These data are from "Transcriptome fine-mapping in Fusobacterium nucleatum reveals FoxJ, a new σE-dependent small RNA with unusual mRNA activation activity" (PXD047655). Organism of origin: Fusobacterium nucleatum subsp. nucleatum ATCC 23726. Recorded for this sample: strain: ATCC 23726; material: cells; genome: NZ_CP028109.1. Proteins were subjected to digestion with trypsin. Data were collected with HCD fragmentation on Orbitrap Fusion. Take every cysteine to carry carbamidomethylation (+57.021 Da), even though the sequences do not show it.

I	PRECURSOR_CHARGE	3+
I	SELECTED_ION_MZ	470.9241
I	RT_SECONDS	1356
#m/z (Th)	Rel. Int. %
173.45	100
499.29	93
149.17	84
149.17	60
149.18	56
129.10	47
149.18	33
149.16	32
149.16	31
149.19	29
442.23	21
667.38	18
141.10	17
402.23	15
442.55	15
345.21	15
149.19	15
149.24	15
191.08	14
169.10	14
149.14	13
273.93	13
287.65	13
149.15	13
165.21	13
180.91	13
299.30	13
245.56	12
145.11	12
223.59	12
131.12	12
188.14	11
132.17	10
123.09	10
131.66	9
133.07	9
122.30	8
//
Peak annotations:
y3 +PTK: 345.21
y4 +G: 402.23
y5 +P: 499.29
y7 +PA: 667.38
b2 2+ +KK: 129.10
Ranking:
1. KKEEASAPAPGPTK (prob. 0.90)
Calculated mass: 1409.7514 Da
Precursor mass error: -0.7 ppm
Intensity explained: 20%
Bond coverage: 5 of 13
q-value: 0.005
Protein: Large-conductance mechanosensitive channel (mscL, Q8RFE0)
Species: Fusobacterium nucleatum
Neutral mass: 1409.750 Da
Order not fixed by the main ion series: E3-A7, P8-A9, P12-K14